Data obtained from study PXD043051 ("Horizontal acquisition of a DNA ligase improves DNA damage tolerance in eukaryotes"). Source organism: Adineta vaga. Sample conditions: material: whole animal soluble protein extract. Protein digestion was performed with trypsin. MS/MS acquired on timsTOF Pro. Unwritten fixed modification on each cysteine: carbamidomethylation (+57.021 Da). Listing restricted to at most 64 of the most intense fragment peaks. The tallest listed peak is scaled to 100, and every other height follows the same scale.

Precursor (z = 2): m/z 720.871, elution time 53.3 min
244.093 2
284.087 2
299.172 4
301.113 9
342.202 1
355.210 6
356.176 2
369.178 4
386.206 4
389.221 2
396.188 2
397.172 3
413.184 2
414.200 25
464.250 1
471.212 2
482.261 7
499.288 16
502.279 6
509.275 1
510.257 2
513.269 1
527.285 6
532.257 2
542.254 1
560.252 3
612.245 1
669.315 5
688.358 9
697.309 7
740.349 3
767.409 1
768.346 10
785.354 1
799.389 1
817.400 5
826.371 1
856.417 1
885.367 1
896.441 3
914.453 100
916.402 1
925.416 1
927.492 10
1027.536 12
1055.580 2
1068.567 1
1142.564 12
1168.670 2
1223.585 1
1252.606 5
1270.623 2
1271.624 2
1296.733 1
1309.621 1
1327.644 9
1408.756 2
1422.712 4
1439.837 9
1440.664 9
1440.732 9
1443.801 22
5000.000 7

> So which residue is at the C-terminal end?
Lysine, i.e. K.

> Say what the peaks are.
QD internal 244.09; b3 299.17; GQD internal 301.11; y3 355.21; a4 386.21; b4-H2O 396.19; b4-NH3 397.17; PEW internal 413.18; b4 414.20; WFH internal 471.21; a5 499.29; y4 502.28; b5-H2O 509.28; b5-NH3 510.26; b5 527.29; WFHA internal 542.25; PEWF internal 560.25; y5 688.36; PEWFH internal 697.31; PEWFHA internal 768.35; y6-H2O 799.39; y6 817.40; y7-H2O 896.44; y7 914.45; y8 1027.54; y9 1142.56; b10 1223.59; y10-H2O 1252.61; y10 1270.62; y10 13C 1271.62; y11 1327.64; parent 1440.73

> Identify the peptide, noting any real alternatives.
1. IGQDIPEWFHAK (0.99)

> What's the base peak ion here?
The peak at m/z 914.453 comes from y7, that is, the last 7 residues (PEWFHAK), charge 1+.

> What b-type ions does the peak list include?
b3, b4, b5 and b10.

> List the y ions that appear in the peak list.
y3, y4, y5, y6, y7, y8, y9, y10 and y11.

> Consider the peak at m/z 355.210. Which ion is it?
m/z 355.210: y3, the last 3 residues (HAK), charge 1+.